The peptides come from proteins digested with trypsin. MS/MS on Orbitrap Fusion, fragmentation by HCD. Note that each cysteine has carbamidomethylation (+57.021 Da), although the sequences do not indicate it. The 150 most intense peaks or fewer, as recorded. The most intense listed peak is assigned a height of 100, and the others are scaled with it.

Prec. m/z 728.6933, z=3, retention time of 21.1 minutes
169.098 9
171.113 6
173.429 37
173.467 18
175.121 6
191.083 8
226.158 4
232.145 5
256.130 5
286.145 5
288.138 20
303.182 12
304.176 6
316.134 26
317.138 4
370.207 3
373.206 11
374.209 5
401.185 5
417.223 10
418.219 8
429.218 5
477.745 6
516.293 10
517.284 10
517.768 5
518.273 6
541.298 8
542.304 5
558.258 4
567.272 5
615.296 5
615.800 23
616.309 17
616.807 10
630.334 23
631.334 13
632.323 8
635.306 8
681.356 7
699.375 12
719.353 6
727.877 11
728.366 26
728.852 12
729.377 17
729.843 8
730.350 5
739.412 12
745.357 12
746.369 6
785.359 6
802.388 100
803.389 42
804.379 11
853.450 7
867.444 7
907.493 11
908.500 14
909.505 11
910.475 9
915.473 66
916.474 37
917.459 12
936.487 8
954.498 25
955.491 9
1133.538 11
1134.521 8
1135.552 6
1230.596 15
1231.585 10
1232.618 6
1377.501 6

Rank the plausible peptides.
TPKKEDPASPW[Dioxidation]LGDNVNAGR (highly likely, 90%)

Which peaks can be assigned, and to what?
169.10 internal PA
171.11 a2
175.12 y1
226.16 internal PK
232.15 y2
256.13 internal PAS
286.15 y3-NH3
288.14 internal PW[Dioxidation]-CO
303.18 y3
316.13 internal PW[Dioxidation]
317.14 internal PW[Dioxidation] isotope
417.22 y4
429.22 internal PW[Dioxidation]L
477.75 b9++
516.29 y5
517.77 b10-NH3++
518.27 b10-NH3++ isotope
558.26 y10-H2O++
567.27 y10++
615.80 y11++
630.33 y6
631.33 y6 isotope
635.31 b11++
681.36 b6-H2O
699.38 b6
745.36 y7
785.36 y8-NH3
802.39 y8
803.39 y8 isotope
867.44 b8
915.47 y9
916.47 y9 isotope
936.49 b9-H2O
954.50 b9
1133.54 y10
1230.60 y11

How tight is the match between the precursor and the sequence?
Against the calculated m/z of 728.6942, the error is -1.2 ppm.